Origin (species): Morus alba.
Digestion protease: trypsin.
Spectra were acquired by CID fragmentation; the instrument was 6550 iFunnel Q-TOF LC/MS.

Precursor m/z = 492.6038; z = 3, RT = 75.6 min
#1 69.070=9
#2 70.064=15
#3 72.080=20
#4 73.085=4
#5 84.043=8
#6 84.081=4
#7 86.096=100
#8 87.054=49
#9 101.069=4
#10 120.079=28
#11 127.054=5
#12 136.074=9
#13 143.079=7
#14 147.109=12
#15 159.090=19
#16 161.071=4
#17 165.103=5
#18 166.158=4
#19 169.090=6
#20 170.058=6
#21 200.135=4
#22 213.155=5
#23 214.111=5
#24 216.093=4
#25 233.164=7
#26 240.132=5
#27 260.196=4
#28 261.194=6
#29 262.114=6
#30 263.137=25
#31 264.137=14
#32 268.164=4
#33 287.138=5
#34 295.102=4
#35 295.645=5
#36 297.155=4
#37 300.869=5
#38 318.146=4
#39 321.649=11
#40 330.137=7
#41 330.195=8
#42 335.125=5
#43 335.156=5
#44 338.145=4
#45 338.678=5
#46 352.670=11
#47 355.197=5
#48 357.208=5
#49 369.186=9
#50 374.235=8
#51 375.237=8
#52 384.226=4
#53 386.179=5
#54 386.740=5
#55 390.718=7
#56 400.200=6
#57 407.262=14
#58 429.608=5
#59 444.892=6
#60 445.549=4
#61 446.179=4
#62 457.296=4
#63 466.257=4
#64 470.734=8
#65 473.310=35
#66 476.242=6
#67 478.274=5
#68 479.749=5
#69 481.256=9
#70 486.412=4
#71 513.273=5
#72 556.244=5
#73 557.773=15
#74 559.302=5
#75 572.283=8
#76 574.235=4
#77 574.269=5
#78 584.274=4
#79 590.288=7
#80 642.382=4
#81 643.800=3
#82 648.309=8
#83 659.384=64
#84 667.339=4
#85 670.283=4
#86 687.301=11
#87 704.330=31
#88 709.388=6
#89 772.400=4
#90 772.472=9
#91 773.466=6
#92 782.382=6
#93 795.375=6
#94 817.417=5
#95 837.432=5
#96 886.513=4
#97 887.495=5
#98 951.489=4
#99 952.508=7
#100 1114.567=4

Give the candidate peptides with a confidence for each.
#1 IFNTNNLWVNLK	almost certain, 99%

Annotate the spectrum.
72.080 [imm V] | 84.081 [imm K-NH3] | 86.096 [imm L/I] | 87.054 [imm N] | 120.079 [imm F] | 159.090 [imm W] | 233.164 [a2+] | 260.196 [y2+] | 330.137 [int. NTN] | 330.195 [y5++] | 357.208 [y3-NH3+] | 374.235 [y3+] | 386.740 [y6++] | 473.310 [y4+] | 476.242 [b4+] | 572.283 [b5-H2O+] | 590.288 [b5+] | 659.384 [y5+] | 687.301 [b6-NH3+] | 704.330 [b6+] | 772.472 [y6+] | 817.417 [b7+] | 886.513 [y7+]

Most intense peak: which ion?
For m/z 86.096, the assignment is imm L/I: the immonium ion of leucine or isoleucine.

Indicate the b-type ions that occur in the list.
b4, b5, b6 and b7.

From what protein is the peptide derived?
UTP--glucose-1-phosphate uridylyltransferase (L484_007784, W9S3E1, Morus notabilis), residues 299 to 310.